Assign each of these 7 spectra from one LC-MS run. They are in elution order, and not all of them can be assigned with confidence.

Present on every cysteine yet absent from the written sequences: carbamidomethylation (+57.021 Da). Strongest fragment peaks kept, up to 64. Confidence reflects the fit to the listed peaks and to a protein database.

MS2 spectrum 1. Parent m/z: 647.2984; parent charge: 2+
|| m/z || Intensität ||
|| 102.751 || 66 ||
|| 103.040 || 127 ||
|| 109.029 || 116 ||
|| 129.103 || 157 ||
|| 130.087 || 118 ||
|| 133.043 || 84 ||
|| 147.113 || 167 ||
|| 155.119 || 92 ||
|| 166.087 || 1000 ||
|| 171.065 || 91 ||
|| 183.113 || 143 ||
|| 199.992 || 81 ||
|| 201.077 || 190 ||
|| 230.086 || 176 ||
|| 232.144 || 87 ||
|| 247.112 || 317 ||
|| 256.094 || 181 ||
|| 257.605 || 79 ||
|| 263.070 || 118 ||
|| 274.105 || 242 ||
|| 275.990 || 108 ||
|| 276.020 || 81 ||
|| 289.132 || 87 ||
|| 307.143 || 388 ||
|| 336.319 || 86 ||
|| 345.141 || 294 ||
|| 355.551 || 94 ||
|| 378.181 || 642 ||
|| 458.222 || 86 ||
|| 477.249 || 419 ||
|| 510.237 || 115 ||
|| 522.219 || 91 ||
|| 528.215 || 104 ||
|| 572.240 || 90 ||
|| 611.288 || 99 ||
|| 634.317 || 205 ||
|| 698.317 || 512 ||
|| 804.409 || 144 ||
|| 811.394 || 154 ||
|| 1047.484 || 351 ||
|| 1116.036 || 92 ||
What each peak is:
* 147.113 = y1
* 307.143 = y2
* 378.181 = y3
* 477.249 = y4
* 804.409 = y7
* 1047.484 = y9
* 247.112 = b2
* 129.103 = y1-H2O
* 130.087 = y1-NH3
* 289.132 = y2-H2O
* 458.222 = y8-NH3^2+
* 183.113 = b2-CH4SO
* 133.043 = imm(C(cam))
Matches:
1) VM(ox)DQNNVVACK (confident, 99%)
Molecular formula: C51H88N16O19S2
Share of listed intensity explained: 39%
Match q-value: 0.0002
Precursor neutral mass: 1292.582 Da

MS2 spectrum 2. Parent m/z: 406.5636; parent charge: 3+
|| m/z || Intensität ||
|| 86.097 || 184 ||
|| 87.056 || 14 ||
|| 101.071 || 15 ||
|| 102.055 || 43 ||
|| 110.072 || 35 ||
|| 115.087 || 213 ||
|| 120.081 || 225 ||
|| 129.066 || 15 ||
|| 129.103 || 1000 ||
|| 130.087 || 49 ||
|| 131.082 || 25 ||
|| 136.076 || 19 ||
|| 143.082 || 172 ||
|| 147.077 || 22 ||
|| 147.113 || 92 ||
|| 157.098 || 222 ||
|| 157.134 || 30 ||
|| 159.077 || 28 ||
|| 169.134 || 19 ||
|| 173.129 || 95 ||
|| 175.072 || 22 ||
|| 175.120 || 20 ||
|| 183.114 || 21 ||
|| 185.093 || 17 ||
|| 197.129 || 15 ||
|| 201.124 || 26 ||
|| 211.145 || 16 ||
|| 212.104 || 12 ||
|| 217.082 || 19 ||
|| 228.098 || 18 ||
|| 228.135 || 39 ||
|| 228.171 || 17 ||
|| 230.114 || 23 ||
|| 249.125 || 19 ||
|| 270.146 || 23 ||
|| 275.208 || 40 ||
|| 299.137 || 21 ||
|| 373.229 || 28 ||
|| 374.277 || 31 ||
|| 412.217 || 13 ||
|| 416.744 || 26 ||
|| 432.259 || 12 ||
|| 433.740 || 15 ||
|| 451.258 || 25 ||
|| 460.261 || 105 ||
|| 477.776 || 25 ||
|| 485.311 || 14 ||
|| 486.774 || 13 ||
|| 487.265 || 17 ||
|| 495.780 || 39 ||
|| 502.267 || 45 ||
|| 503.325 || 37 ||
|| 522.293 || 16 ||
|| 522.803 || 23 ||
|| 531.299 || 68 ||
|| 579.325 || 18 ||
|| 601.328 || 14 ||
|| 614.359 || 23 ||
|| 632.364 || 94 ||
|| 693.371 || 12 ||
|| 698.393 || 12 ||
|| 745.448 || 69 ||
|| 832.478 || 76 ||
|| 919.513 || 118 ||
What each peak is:
* 147.113 = y1
* 275.208 = y2
* 374.277 = y3
* 503.325 = y4
* 632.364 = y5
* 745.448 = y6
* 373.229 = y6^2+
* 832.478 = y7
* 416.744 = y7^2+
* 919.513 = y8
* 460.261 = y8^2+
* 495.780 = y9^2+
* 531.299 = y10^2+
* 157.098 = b2
* 228.135 = b3
* 130.087 = y1-NH3
* 485.311 = y4-H2O
* 614.359 = y5-H2O
* 451.258 = y8-H2O^2+
* 486.774 = y9-H2O^2+
* 487.265 = y9-NH3^2+
* 522.293 = y10-H2O^2+
* 129.103 = a2
* 115.087 = int. AA-CO
* 131.082 = int. AS-CO
* 143.082 = int. AA
* 147.077 = int. SS-CO
* 159.077 = int. AS
* 173.129 = int. SL-CO
* 175.072 = int. SS
* 183.114 = int. SL-H2O
* 201.124 = int. SL
* 212.104 = int. AAS-H2O
* 228.171 = int. VK
* 230.114 = int. AAS
* 86.097 = imm(L/I)
* 102.055 = imm(E)
Matches:
1) GVAASSLEEVKK (confident, 99%)
Molecular formula: C52H92N14O19
Share of listed intensity explained: 81%
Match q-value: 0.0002
Precursor neutral mass: 1216.669 Da

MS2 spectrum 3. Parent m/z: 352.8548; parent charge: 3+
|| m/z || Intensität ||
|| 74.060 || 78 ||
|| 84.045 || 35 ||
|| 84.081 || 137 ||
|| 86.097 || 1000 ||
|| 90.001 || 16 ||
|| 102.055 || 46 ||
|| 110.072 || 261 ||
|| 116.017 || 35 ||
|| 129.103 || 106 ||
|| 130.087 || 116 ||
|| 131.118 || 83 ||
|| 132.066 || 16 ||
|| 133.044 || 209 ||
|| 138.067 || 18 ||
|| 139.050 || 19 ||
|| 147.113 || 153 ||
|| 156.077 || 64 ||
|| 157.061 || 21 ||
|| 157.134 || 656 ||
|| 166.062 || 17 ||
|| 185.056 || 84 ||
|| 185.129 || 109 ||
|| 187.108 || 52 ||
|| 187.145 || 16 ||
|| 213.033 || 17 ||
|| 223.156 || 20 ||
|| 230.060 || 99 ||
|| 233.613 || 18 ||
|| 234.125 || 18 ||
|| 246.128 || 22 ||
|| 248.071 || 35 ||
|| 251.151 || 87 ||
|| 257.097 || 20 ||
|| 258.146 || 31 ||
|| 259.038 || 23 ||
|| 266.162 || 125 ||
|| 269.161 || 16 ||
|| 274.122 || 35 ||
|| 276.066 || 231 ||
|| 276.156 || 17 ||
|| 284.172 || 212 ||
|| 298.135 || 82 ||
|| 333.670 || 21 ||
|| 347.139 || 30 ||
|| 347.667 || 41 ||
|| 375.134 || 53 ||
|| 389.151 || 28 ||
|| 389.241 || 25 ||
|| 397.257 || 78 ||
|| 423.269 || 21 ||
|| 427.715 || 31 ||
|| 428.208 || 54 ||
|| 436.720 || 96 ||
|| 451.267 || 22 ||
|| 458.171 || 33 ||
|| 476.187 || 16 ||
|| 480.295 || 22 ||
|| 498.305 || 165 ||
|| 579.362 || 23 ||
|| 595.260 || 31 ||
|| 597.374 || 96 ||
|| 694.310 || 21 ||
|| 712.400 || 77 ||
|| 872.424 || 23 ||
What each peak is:
* 147.113 = y1
* 74.060 = y1^2+
* 284.172 = y2
* 397.257 = y3
* 498.305 = y4
* 597.374 = y5
* 712.400 = y6
* 872.424 = y7
* 436.720 = y7^2+
* 185.129 = b2
* 129.103 = y1-H2O
* 130.087 = y1-NH3
* 266.162 = y2-H2O
* 480.295 = y4-H2O
* 579.362 = y5-H2O
* 427.715 = y7-H2O^2+
* 428.208 = y7-NH3^2+
* 157.134 = a2
* 223.156 = int. LH-CO
* 246.128 = int. LC-CO
* 248.071 = int. CD-CO
* 251.151 = int. LH
* 274.122 = int. LC
* 276.066 = int. CD
* 375.134 = int. CDV
* 389.151 = int. LCD
* 451.267 = int. VTLH
* 84.081 = imm(K-NH3)
* 86.097 = imm(L/I)
* 110.072 = imm(H)
* 133.044 = imm(C(cam))
Matches:
1) ALCDVTLHK (confident, 99%)
Molecular formula: C45H77N13O14S
Share of listed intensity explained: 80%
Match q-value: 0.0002
Precursor neutral mass: 1055.543 Da

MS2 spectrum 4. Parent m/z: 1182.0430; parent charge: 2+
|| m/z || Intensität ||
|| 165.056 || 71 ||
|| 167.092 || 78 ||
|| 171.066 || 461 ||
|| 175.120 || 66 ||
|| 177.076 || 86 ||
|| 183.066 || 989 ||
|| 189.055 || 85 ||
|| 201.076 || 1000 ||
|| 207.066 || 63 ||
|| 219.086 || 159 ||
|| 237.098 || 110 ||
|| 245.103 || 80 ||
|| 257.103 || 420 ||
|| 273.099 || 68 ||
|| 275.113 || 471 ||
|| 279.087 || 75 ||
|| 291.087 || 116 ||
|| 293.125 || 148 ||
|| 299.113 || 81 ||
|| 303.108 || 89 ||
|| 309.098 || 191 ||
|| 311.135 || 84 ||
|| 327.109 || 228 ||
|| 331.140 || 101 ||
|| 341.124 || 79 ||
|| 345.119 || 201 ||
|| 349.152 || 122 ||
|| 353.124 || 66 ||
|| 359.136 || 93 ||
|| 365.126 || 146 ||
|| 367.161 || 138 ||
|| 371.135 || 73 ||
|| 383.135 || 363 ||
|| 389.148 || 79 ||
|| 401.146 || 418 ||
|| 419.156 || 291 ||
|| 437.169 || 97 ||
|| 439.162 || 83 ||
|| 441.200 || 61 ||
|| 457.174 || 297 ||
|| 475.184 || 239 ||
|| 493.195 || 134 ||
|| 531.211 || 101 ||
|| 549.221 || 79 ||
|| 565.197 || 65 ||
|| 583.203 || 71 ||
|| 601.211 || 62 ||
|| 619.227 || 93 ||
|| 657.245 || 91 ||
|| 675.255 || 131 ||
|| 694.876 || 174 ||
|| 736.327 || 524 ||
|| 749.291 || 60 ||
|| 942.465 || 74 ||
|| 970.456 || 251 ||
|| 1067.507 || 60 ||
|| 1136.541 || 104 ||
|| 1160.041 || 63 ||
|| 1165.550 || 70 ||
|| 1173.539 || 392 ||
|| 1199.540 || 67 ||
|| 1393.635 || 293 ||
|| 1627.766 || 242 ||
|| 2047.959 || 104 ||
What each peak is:
* 175.120 = y1
* 736.327 = y6
* 1199.540 = y11
* 1393.635 = y13
* 970.456 = b9
* 1067.507 = b10
* 1627.766 = b16
* 942.465 = a9
* 1173.539 = precursor-NH3^2+
Matches:
1) CRPAVTGNNPPPPGPDCCAVAR (tentative, 60%)
2) something unlisted (tentative, 40%)
Precursor neutral mass: 2362.071 Da

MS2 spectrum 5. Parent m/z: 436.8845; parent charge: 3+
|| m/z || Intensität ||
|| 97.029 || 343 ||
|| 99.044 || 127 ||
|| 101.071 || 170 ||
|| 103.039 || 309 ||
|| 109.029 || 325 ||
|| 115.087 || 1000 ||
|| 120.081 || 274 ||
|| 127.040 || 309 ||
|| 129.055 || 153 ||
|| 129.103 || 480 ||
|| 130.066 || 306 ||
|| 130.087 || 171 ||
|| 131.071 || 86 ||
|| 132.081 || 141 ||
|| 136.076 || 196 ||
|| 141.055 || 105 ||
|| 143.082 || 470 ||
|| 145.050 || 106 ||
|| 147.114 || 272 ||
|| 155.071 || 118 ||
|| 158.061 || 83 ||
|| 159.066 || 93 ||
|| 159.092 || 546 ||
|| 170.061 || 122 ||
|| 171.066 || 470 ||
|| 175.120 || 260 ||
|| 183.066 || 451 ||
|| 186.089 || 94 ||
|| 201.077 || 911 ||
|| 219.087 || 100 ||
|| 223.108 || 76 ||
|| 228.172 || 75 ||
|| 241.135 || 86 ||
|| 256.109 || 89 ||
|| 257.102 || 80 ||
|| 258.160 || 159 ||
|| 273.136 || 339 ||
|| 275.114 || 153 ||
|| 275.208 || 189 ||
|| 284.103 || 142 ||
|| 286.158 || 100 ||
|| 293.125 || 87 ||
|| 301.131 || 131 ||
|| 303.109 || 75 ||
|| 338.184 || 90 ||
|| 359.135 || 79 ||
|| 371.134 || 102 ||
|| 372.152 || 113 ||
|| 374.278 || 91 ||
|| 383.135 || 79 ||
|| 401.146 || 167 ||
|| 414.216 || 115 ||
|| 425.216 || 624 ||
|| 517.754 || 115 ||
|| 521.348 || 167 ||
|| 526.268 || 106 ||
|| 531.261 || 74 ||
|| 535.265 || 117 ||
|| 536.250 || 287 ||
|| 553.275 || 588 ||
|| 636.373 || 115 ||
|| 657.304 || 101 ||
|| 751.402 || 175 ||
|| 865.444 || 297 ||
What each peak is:
* 175.120 = y1
* 338.184 = y2
* 425.216 = y3
* 553.275 = y4
* 286.158 = b2
* 414.216 = b3
* 657.304 = b5
* 535.265 = y4-H2O
* 536.250 = y4-NH3
* 258.160 = a2
* 372.152 = int. QEN
* 101.071 = imm(Q)
* 136.076 = imm(Y)
* 159.092 = imm(W)
Matches:
1) WVQENVQSYR (confident, 98%)
Molecular formula: C58H85N17O18
Share of listed intensity explained: 25%
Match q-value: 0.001
Precursor neutral mass: 1307.632 Da
Another precursor seems to contribute: AANWNDDFVKK (3+), giving b2 143.082, y1 147.114, y2 275.208, y3 374.278, y4 521.348, y5 636.373, y6 751.402, y7 865.444

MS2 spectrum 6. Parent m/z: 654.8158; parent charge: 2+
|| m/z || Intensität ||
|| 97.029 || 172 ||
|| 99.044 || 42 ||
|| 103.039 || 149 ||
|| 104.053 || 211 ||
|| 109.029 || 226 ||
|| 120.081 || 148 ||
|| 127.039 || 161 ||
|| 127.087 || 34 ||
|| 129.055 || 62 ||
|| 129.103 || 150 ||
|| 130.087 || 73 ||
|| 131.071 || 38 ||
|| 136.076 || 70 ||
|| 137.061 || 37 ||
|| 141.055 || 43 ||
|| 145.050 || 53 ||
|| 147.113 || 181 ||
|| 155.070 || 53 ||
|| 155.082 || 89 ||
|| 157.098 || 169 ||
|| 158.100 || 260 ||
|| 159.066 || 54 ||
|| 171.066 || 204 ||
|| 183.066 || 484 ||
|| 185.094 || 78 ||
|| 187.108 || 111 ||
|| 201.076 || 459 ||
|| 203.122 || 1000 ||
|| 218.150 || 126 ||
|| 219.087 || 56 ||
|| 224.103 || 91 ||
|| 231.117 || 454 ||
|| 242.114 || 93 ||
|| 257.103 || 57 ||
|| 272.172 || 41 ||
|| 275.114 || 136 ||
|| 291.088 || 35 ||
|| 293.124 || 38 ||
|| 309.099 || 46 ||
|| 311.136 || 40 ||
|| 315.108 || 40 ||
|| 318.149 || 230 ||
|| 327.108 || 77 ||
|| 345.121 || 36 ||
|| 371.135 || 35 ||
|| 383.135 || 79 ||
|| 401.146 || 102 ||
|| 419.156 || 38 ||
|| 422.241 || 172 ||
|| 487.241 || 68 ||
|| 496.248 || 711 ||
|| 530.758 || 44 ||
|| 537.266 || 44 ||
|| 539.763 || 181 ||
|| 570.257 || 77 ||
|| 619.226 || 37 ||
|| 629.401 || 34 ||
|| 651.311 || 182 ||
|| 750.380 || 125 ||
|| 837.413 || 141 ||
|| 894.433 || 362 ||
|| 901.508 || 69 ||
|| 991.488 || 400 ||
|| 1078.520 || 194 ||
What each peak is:
* 147.113 = y1
* 218.150 = y2
* 422.241 = y4
* 537.266 = y5
* 651.311 = y6
* 750.380 = y7
* 837.413 = y8
* 894.433 = y9
* 991.488 = y10
* 496.248 = y10^2+
* 1078.520 = y11
* 539.763 = y11^2+
* 231.117 = b2
* 318.149 = b3
* 129.103 = y1-H2O
* 130.087 = y1-NH3
* 487.241 = y10-H2O^2+
* 530.758 = y11-H2O^2+
* 203.122 = a2
* 127.087 = int. PG-CO
* 155.082 = int. PG
* 157.098 = int. SP-CO
* 185.094 = int. SP
* 187.108 = int. VS
* 224.103 = int. SPG-H2O
* 242.114 = int. SPG
* 570.257 = int. PGSVND
* 104.053 = imm(M)
* 120.081 = imm(F)
Matches:
1) MVSPGSVNDGFAK (confident, 99%)
Molecular formula: C56H89N15O19S
Share of listed intensity explained: 63%
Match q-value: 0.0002
Precursor neutral mass: 1307.617 Da

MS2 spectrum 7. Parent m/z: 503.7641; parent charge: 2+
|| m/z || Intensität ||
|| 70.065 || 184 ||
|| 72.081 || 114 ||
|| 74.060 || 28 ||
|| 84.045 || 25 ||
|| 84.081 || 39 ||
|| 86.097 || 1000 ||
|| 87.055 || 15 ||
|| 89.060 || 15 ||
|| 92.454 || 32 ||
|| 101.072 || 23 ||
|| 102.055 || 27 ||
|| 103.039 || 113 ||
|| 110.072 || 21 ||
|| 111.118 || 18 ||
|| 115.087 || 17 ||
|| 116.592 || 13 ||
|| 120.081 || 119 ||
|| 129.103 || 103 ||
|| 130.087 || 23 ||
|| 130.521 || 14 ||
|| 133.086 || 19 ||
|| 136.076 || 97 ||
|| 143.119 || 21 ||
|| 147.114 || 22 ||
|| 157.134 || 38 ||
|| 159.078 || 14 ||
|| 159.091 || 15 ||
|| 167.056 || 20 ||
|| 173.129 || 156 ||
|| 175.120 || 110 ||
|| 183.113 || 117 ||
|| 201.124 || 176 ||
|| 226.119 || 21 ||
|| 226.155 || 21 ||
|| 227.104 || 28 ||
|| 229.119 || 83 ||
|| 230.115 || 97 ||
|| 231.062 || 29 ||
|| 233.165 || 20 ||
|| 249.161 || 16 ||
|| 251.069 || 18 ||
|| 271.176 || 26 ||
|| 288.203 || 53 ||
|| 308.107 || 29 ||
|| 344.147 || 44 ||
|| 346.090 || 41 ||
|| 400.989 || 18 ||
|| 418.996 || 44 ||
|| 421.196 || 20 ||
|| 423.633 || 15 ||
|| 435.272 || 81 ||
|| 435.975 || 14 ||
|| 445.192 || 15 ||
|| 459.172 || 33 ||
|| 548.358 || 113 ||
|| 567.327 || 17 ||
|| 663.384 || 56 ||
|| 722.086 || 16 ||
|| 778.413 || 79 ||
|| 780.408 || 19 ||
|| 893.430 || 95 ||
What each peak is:
* 175.120 = y1
* 288.203 = y2
* 435.272 = y3
* 548.358 = y4
* 663.384 = y5
* 778.413 = y6
* 893.430 = y7
* 229.119 = b2
* 344.147 = b3
* 459.172 = b4
* 271.176 = y2-NH3
* 201.124 = a2
* 231.062 = int. DD
* 346.090 = int. DDD
* 86.097 = imm(L/I)
* 120.081 = imm(F)
Matches:
1) LDDDLFIR (confident, 99%)
Molecular formula: C45H71N11O15
Share of listed intensity explained: 55%
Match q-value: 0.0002
Precursor neutral mass: 1005.514 Da

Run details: The digest was prepared with trypsin. The measurements used Q Exactive as the mass spectrometer and HCD for fragmentation.